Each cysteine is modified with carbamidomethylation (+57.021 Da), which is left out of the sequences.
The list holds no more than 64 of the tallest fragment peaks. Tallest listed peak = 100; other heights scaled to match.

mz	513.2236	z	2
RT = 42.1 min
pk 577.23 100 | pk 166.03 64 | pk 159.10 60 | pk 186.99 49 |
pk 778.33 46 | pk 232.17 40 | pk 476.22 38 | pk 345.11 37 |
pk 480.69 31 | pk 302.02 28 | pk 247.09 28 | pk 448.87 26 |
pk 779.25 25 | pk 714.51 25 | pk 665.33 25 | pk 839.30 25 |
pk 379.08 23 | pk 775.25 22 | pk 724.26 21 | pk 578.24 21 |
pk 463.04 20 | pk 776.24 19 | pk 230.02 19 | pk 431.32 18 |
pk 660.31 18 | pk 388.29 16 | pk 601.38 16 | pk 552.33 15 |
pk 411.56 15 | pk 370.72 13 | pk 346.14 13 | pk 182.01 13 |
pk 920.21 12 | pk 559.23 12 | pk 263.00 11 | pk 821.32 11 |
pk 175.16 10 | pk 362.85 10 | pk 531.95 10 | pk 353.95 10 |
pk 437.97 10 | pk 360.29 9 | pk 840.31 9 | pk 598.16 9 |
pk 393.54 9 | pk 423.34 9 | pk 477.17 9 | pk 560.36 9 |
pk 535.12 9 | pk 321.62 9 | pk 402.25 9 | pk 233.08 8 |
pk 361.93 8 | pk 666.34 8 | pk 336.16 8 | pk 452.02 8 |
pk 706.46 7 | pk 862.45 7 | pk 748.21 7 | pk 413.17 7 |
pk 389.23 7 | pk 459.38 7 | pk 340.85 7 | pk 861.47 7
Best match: DADM[Oxidation]TMLGR (confident, 99%)
Modifications: oxidation on M4 | Molecular formula: C39H68N12O16S2 | From protein: Chaperonin GroEL (groEL, D6GT67) | Stretches of unproven order: D1-A2
Fragment matches:
mz,ion
577.23,y(5)
159.10,a(2)
186.99,b(2)
232.17,y(2)
476.22,y(4)
345.11,y(3)
302.02,b(3)
839.30,y(7)
724.26,y(6)
578.24,y(5)+i
559.23,y(5)-18
821.32,y(7)-18
175.16,y(1)
362.85,y(6)^2
840.31,y(7)+i
477.17,y(4)+i

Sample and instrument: The analysed material came from Filifactor alocis. Plate-grown cells (FAA, anaerobic, 3 days) suspended in PBS, digested with PreOmics iST kit; nano-LC C18 (EASY-Spray) 110 min gradient, Orbitrap Fusion DDA, HCD ion trap MS/MS; pooled reference sample for Progenesis label-free quantification. Sample details: material: cells; medium: fastidious anaerobe agar; time: 3 days; extract: tryptic digest (PreOmics iST). Enzyme used for proteolysis: trypsin. Run on Orbitrap Fusion, fragmented with HCD. Fragments were measured at unit resolution, so match them within 0.5 m/z.